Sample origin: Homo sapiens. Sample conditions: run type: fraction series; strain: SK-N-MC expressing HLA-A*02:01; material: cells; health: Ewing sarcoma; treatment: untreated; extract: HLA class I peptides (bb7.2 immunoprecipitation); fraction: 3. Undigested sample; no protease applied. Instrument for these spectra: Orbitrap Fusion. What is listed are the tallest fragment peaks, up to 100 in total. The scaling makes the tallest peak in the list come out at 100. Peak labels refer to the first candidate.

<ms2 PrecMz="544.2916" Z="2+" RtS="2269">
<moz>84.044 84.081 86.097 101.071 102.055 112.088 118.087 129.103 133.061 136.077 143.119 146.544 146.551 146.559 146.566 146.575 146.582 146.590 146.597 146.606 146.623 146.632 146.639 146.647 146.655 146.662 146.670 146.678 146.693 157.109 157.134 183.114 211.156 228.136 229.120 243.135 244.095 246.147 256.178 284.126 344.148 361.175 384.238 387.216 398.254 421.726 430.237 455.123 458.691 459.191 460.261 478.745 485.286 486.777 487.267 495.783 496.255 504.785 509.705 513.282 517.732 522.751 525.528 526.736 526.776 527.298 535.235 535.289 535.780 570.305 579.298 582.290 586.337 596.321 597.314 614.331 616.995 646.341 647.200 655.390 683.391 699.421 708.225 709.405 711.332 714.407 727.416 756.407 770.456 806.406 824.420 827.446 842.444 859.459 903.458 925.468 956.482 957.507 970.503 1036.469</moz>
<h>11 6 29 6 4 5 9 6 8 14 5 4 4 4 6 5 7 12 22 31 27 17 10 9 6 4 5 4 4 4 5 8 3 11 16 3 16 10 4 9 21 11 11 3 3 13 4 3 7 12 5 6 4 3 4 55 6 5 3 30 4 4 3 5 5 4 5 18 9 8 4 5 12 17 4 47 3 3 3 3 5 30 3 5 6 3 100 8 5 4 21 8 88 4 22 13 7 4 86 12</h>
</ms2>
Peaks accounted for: 727.416 b6+, 842.444 b7+, 970.503 b8+, 614.331 b5+, 699.421 a6+, 513.282 b4+, 86.097 L/I immonium, 344.148 y3-NH3+, 535.289 precursor-H2O++, 596.321 b5-H2O+, 244.095 int. DQ, 229.120 y2-NH3+, 421.726 b7++, 586.337 a5+, 384.238 b3+, 84.044 E-H2O immonium, 361.175 y3+, 228.136 y2-H2O+, 246.147 y2+, 118.087 y1+, 535.780 precursor-NH3++, 101.071 Q immonium, 496.255 b4-NH3+, 112.088 R-NH3 immonium, 709.405 b6-H2O+, 102.055 E immonium, 485.286 a4+, 256.178 b2+
Proposed peptide: RVQETIDQV (secure)
Modifications: none; Calculated mass: 1086.5669 Da; Precursor error: +1.6 ppm; Bond coverage: 7 of 8; Organism: Homo sapiens; Neutral mass: 1086.569 Da